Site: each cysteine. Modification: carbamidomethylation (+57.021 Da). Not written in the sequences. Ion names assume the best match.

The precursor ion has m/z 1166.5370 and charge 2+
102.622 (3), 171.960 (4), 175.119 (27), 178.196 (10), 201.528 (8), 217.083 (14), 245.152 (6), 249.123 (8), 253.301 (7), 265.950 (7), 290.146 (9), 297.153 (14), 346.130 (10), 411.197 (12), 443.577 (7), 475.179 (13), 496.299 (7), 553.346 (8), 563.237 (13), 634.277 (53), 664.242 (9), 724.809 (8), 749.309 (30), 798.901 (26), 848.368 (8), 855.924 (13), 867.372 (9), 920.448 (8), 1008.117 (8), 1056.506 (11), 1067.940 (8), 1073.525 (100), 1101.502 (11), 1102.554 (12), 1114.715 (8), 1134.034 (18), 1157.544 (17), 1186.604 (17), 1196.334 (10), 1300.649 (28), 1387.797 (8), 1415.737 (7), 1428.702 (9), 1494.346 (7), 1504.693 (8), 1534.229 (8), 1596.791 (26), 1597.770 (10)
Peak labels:
| m/z | ion |
|---|---|
| 175.119 | y1 +R |
| 290.146 | y2 +D |
| 563.237 | y5 +SGE |
| 634.277 | y6 +A |
| 749.309 | y7 +D |
| 848.368 | y8 +V |
| 1073.525 | y10 +PK |
| 1186.604 | y11 +L |
| 1300.649 | y12 +N |
| 1428.702 | y13 +Q |
| 1596.791 | y15 +PA |
| 798.901 | y15++ |
| 855.924 | y16++ +N |
| 920.448 | y17++ +E |
| 1056.506 | y10-NH3 |
| 475.179 | b4-H2O |
| 249.123 | a2 |
| 1157.544 | prec-H2O++ |
| 217.083 | int SE |
| 297.153 | int PAQ |
| 411.197 | int NPAQ |
Rank 1: EFSEENPAQNLPKVDASGEDR 0.99
Modifications: none; Calculated mass: 2331.0615 Da; Precursor error: -0.9 ppm; Explained intensity: 67%; Bonds covered: 13 of 20; Order not shown by the fragments: E1-E4, P7-A8, P12-K13, S17-E19

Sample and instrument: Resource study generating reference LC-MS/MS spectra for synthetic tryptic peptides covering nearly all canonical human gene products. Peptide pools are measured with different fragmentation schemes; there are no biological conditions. Sample details: run type: standard. Method used for fragmentation: HCD. Sample: chemically synthesised peptides.